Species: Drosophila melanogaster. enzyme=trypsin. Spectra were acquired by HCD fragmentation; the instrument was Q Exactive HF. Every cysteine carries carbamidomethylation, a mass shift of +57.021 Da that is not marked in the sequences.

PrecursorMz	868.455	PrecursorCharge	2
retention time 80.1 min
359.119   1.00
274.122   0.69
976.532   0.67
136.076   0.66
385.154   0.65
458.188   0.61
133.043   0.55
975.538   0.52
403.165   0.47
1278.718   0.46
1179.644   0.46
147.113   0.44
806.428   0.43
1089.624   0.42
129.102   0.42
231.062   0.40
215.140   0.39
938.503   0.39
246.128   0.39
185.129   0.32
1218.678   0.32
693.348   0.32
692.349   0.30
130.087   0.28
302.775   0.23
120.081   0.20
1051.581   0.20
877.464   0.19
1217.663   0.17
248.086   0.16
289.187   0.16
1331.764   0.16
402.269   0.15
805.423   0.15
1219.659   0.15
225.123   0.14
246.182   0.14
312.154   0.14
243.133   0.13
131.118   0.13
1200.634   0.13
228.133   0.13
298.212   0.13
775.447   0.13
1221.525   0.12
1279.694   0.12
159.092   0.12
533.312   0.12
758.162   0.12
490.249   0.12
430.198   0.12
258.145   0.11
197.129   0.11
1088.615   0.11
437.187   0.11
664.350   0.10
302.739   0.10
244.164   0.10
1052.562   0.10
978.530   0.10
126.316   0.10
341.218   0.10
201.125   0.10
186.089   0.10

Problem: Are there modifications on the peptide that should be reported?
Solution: No, none to report.

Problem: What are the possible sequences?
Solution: DDQVVQLYELMLAAK (very high)

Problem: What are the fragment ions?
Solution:
147.11	y1
289.19	y3
402.27	y4
533.31	y5
775.45	y7
938.50	y8
1051.58	y9
1179.64	y10
1278.72	y11
231.06	b2
359.12	b3
458.19	b4
129.10	y1-H2O
130.09	y1-NH3
201.13	y2-NH3
341.22	int(VQL)
136.08	immonium Y
Probably mixed in: ELCIELGLITTDEVK, 2+, precursor 866.96. Ions: b2 243.13, y2 246.18, b3 403.17, y4 490.25, y6 692.35, y9 975.54, y10 1088.62, y11 1217.66